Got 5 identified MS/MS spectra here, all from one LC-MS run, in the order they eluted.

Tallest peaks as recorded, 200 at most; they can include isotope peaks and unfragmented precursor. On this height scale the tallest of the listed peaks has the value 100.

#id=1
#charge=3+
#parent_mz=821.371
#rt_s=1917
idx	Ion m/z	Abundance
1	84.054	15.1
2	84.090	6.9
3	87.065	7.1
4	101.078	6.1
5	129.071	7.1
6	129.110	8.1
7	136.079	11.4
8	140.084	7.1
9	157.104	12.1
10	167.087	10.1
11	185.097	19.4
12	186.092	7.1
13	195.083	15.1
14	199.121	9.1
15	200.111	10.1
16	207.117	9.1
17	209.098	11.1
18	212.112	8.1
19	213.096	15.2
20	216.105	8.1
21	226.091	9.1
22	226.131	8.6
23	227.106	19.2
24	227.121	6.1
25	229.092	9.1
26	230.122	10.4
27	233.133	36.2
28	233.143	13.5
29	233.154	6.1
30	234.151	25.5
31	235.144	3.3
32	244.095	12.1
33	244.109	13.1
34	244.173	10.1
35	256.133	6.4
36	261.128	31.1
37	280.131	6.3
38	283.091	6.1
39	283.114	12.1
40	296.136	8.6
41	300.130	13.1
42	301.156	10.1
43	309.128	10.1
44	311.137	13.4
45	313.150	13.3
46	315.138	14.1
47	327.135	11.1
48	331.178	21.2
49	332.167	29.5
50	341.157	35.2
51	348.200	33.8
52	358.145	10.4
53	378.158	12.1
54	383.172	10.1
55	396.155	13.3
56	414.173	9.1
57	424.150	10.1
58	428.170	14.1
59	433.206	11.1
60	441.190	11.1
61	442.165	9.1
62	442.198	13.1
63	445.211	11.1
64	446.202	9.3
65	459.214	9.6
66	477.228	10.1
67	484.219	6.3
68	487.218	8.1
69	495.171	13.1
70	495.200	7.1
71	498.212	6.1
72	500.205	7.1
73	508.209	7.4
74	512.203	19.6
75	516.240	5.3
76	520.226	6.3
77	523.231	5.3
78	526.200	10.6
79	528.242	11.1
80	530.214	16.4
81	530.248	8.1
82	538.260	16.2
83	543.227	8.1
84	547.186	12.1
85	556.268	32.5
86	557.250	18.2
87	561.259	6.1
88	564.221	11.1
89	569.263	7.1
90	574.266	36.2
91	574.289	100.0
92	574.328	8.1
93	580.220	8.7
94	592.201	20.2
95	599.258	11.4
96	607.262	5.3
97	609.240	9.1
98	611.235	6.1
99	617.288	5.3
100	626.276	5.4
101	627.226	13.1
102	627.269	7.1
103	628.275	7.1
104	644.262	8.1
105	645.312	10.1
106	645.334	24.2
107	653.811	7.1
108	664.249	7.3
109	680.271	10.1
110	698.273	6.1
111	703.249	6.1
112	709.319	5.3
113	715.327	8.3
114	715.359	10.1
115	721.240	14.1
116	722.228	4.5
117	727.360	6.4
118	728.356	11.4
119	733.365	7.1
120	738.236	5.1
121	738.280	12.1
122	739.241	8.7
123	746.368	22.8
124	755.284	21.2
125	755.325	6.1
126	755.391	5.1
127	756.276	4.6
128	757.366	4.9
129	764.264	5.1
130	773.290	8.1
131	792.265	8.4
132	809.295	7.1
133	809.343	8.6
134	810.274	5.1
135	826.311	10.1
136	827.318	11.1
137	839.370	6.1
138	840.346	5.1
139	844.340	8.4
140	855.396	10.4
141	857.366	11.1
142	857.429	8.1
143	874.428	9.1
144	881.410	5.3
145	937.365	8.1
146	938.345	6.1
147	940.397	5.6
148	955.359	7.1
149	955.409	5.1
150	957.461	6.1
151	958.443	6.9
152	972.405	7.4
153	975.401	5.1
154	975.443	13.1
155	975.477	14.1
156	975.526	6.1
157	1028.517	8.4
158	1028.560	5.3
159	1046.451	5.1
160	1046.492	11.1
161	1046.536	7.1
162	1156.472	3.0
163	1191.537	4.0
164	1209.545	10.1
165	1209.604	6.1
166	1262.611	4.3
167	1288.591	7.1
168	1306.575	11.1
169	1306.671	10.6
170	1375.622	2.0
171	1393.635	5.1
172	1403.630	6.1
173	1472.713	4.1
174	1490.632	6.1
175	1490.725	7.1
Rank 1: ETNNANEAQPSPYATQTAPENSK, 90%
Molecular formula: C101H156N30O42; Calculated monoisotopic mass: 2461.0993 Da
What each peak is:
| m/z | ion |
|---|---|
| 477.228 | y4 |
| 574.289 | y5 |
| 645.312 | y6 |
| 746.368 | y7 |
| 874.428 | y8 |
| 975.477 | y9 |
| 1046.492 | y10 |
| 653.811 | y12^2 |
| 1393.635 | y13 |
| 1490.725 | y14 |
| 530.214 | b5 |
| 644.262 | b6 |
| 773.290 | b7 |
| 844.340 | b8 |
| 972.405 | b9 |
| 1156.472 | b11 |
| 459.214 | y4-18 |
| 556.268 | y5-18 |
| 557.250 | y5-17 |
| 728.356 | y7-18 |
| 957.461 | y9-18 |
| 958.443 | y9-17 |
| 1028.517 | y10-18 |
| 1191.537 | y11-18 |
| 1288.591 | y12-18 |
| 1375.622 | y13-18 |
| 1472.713 | y14-18 |
| 327.135 | b3-18 |
| 442.165 | b4-17 |
| 512.203 | b5-18 |
| 627.226 | b6-17 |
| 755.284 | b7-18 |
| 756.276 | b7-17 |
| 827.318 | b8-17 |
| 955.359 | b9-17 |
| 300.130 | int NNA |
| 313.150 | int QPS |
| 414.173 | int NNAN |
| 433.206 | int PYAT |
| 516.240 | int PSPYA |
| 617.288 | int PSPYAT |

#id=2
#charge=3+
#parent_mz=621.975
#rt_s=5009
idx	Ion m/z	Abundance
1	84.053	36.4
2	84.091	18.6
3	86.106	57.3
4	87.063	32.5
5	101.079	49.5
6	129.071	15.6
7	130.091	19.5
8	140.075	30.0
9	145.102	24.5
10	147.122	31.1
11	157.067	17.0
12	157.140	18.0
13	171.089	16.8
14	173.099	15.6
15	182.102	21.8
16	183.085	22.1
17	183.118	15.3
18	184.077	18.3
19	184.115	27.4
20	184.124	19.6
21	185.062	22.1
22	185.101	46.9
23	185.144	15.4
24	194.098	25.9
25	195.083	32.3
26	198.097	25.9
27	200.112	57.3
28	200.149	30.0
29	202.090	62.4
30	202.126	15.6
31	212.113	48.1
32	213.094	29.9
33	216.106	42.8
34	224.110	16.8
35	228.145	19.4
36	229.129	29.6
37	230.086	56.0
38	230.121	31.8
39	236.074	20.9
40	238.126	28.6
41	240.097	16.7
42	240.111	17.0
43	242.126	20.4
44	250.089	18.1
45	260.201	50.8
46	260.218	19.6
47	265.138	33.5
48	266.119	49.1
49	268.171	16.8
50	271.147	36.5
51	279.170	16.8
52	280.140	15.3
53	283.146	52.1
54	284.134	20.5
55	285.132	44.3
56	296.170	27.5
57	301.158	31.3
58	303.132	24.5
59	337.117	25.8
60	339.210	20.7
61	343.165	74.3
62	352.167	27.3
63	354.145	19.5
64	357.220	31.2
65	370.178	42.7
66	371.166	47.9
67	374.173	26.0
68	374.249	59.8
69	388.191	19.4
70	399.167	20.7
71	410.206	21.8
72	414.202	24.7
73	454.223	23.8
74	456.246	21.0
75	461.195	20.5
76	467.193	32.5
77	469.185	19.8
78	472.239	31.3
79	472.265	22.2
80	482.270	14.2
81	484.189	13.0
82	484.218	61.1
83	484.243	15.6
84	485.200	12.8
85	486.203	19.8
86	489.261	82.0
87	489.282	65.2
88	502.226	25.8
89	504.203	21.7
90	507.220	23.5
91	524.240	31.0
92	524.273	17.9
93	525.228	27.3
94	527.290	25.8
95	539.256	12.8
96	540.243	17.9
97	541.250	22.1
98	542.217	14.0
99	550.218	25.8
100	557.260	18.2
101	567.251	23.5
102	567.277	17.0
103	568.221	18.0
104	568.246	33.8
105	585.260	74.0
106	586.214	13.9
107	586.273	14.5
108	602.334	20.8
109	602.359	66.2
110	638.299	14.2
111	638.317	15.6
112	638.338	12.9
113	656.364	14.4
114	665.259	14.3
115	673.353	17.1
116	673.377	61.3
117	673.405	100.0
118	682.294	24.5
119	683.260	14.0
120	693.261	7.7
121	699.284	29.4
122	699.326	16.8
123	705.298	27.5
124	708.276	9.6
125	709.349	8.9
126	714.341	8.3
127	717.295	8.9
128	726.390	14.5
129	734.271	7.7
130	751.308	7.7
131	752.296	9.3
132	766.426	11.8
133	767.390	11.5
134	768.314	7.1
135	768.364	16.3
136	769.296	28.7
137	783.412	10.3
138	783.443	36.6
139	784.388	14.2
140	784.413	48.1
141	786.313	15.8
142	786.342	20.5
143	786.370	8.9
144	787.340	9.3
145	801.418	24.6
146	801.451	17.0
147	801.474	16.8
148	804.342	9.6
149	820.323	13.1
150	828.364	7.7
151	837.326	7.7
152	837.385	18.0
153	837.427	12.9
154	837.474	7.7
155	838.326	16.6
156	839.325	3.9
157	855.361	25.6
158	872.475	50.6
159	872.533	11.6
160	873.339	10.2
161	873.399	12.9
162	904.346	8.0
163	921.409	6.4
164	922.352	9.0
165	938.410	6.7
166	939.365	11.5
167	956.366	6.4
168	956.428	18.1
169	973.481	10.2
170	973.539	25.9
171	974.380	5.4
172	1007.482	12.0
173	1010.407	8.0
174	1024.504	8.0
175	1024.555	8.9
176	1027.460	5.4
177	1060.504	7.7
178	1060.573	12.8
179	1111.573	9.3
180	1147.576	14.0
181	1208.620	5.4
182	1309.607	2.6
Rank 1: QTASNTNSSTAQAIDNLK, 90%
Molecular formula: C74H126N24O32; Calculated monoisotopic mass: 1862.8970 Da
What each peak is:
| m/z | ion |
|---|---|
| 260.201 | y2 |
| 489.261 | y4 |
| 602.359 | y5 |
| 673.377 | y6 |
| 801.451 | y7 |
| 872.475 | y8 |
| 973.539 | y9 |
| 1060.573 | y10 |
| 1147.576 | y11 |
| 502.226 | b5 |
| 804.342 | b8 |
| 472.239 | y4-17 |
| 656.364 | y6-17 |
| 783.443 | y7-18 |
| 784.413 | y7-17 |
| 370.178 | b4-18 |
| 484.218 | b5-18 |
| 485.200 | b5-17 |
| 585.260 | b6-18 |
| 786.342 | b8-18 |
| 303.132 | int SNT |
| 456.246 | int IDNL |
| 787.340 | b8-18 iso1 |

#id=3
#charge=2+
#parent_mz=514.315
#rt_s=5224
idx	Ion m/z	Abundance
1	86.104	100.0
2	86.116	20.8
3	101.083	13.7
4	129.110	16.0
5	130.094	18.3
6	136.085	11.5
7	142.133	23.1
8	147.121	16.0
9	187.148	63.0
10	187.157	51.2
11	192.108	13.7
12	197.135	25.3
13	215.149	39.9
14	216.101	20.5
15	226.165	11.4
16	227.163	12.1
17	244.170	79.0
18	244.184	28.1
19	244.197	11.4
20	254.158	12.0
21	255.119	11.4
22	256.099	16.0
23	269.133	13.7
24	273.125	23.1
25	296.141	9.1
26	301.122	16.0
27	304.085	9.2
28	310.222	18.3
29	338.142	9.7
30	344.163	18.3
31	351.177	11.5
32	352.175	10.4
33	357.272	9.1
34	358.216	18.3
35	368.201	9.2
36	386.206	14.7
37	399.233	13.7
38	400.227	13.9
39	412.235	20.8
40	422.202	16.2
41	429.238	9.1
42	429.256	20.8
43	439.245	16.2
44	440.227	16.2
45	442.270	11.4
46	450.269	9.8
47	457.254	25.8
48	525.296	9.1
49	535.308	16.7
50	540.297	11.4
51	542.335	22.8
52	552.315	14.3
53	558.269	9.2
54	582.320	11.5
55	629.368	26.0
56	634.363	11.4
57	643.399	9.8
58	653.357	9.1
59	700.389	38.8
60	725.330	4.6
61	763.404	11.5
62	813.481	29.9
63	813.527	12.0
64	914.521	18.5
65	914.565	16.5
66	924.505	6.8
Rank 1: ITLASQGIPK, 99%
Molecular formula: C46H82N12O14; Calculated monoisotopic mass: 1026.6073 Da
What each peak is:
| m/z | ion |
|---|---|
| 244.170 | y2 |
| 542.335 | y5 |
| 629.368 | y6 |
| 700.389 | y7 |
| 813.481 | y8 |
| 914.521 | y9 |
| 525.296 | y5-17 |
| 653.357 | b7-18 |

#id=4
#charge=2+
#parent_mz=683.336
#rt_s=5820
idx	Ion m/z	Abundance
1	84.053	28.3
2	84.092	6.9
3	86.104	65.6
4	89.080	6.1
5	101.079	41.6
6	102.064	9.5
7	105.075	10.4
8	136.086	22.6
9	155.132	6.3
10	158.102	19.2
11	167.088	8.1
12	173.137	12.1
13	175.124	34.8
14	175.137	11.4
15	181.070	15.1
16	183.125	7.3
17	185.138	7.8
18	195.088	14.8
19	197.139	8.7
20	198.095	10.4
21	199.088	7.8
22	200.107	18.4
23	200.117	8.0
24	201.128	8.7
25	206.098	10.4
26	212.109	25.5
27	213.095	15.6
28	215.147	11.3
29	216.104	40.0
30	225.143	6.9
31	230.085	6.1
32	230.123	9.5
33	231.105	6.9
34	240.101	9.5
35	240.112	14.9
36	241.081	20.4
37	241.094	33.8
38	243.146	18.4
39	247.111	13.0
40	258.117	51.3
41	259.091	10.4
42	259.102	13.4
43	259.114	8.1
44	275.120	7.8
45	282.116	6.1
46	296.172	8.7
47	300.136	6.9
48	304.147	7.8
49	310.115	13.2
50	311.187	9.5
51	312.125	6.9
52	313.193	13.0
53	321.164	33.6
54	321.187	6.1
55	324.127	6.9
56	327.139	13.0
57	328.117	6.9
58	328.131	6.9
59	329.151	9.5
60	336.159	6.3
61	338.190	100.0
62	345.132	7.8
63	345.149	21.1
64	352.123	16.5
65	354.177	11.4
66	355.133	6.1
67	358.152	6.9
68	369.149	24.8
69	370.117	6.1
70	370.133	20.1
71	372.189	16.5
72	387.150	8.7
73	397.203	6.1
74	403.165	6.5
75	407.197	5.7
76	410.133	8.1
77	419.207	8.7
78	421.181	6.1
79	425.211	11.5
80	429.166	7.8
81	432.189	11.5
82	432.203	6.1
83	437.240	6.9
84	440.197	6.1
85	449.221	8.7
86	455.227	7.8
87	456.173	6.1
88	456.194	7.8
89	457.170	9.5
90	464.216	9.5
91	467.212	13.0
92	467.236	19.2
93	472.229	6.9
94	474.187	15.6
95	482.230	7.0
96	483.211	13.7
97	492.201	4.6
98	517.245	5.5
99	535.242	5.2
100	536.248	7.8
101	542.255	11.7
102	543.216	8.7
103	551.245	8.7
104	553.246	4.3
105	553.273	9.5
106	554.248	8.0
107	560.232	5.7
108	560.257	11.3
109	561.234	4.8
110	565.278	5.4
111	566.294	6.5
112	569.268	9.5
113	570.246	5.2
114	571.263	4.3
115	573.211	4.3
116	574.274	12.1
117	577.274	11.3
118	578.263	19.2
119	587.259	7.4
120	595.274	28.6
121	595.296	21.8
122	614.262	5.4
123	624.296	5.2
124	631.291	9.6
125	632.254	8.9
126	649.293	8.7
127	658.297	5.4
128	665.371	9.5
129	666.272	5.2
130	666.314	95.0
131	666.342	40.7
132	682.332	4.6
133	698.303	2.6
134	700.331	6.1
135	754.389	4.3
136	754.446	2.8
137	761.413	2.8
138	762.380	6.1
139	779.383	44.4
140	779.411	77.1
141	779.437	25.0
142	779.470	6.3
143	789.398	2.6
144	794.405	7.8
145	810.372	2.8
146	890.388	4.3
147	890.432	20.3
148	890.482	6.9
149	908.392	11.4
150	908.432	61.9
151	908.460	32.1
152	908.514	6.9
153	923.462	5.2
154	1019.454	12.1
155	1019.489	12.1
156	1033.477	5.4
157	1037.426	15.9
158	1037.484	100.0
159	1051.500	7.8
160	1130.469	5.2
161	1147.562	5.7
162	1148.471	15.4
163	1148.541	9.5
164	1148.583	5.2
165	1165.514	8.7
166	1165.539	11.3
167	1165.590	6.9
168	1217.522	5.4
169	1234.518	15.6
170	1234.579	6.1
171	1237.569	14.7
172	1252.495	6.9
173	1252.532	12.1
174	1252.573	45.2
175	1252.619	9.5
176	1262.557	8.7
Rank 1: ISQEELAQEYR, 99%
Molecular formula: C58H92N16O22; Calculated monoisotopic mass: 1364.6572 Da
What each peak is:
| m/z | ion |
|---|---|
| 595.274 | y4 |
| 666.314 | y5 |
| 779.411 | y6 |
| 908.460 | y7 |
| 1037.484 | y8 |
| 1165.539 | y9 |
| 1252.573 | y10 |
| 587.259 | b5 |
| 449.221 | y3-18 |
| 577.274 | y4-18 |
| 578.263 | y4-17 |
| 649.293 | y5-17 |
| 762.380 | y6-17 |
| 890.432 | y7-18 |
| 1019.489 | y8-18 |
| 1148.541 | y9-17 |
| 574.274 | y9-18^2 |
| 1234.579 | y10-18 |
| 570.246 | b5-17 |
| 387.150 | int QEE |

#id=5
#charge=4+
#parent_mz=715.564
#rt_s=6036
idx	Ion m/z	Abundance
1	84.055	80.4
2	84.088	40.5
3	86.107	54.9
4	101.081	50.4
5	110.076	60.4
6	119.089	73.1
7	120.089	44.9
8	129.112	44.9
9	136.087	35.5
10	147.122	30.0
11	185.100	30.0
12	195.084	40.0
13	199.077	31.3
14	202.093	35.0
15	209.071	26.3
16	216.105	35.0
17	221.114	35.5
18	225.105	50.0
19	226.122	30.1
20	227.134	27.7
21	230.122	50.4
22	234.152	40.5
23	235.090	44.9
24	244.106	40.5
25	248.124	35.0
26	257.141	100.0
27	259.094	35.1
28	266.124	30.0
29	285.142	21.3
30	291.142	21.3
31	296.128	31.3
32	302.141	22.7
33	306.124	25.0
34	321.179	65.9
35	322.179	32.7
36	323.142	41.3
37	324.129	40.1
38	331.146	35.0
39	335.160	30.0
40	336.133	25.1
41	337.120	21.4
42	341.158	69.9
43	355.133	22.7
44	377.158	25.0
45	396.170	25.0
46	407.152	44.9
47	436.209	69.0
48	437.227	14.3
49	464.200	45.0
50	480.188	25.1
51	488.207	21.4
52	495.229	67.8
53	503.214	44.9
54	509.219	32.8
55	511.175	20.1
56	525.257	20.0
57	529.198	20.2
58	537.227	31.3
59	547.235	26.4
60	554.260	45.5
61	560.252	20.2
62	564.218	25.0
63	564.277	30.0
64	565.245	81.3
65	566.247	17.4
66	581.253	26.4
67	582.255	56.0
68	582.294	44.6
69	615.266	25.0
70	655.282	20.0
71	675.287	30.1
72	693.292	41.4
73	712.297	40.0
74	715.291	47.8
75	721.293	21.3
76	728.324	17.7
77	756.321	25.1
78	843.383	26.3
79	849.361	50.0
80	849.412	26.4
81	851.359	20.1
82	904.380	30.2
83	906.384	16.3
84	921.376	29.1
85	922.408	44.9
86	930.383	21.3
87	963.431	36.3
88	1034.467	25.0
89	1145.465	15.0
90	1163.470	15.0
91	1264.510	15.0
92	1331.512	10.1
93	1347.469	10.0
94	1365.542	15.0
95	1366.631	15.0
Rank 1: TQQHSPQDLSNEETTEANHFEDSSK, 90%
Molecular formula: C116H175N35O50; Calculated monoisotopic mass: 2858.2227 Da
What each peak is:
| m/z | ion |
|---|---|
| 321.179 | y3 |
| 436.209 | y4 |
| 565.245 | y5 |
| 849.361 | y7 |
| 963.431 | y8 |
| 1034.467 | y9 |
| 495.229 | b4 |
| 248.124 | b4^2 |
| 582.255 | b5 |
| 922.408 | b8 |
| 547.235 | y5-18 |
| 509.219 | y9-17^2 |
| 1145.465 | y10-18 |
| 904.380 | b8-18 |
| 566.247 | y5 iso1 |

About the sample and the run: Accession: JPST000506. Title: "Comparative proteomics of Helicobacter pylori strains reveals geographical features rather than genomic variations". The digestion used trypsin.